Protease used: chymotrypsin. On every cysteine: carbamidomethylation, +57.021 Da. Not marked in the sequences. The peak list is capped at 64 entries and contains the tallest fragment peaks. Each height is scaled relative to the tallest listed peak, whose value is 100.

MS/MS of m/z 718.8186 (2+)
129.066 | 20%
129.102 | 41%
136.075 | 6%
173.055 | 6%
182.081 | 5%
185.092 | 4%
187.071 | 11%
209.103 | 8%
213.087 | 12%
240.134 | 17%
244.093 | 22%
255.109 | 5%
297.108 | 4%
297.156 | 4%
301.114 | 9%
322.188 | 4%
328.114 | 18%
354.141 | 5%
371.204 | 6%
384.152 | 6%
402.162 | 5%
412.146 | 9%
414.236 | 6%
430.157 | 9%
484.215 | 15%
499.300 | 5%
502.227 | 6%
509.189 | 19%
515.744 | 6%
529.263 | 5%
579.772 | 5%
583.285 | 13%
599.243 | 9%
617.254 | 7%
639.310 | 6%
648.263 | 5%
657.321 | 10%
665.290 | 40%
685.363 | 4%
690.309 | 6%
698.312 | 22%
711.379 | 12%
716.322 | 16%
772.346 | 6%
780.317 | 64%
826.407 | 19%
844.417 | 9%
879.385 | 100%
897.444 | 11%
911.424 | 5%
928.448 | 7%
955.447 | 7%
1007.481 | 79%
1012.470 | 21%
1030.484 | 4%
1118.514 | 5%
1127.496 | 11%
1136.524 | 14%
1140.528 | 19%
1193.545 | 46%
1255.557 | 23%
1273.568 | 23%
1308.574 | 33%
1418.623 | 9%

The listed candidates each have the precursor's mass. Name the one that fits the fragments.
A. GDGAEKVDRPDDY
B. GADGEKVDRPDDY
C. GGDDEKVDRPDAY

Chosen: B (GADGEKVDRPDDY). The b and y ions that match come to 17 for A, 20 for B and 3 for C.

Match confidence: very strong
Explained peaks: 879.385 y7 | 1007.481 y8 | 780.317 y6 | 1193.545 y10 | 665.290 y5 | 1308.574 y11 | 1255.557 b12 | 244.093 b3 | 129.066 b2 | 509.189 y4 | 1140.528 b11 | 328.114 int(PDD) | 484.215 int(DRPD) | 1136.524 y9 | 213.087 int(PD) | 187.071 int(AD) | 657.321 b7 | 430.157 b5 | 412.146 b5-18 | 301.114 b4 | 928.448 b9 | 173.055 int(DG) | 772.346 b8 | 639.310 b7-18 | 690.309 y12^2 | 136.075 imm Y | 414.236 int(GEKV) | 371.204 int(VDR) | 402.162 a5 | 911.424 b9-17 | 499.300 int(KVDR) | 182.081 y1 | 648.263 y5-17 | 1118.514 y9-18 | 185.092 int(PD-28) | 297.108 y2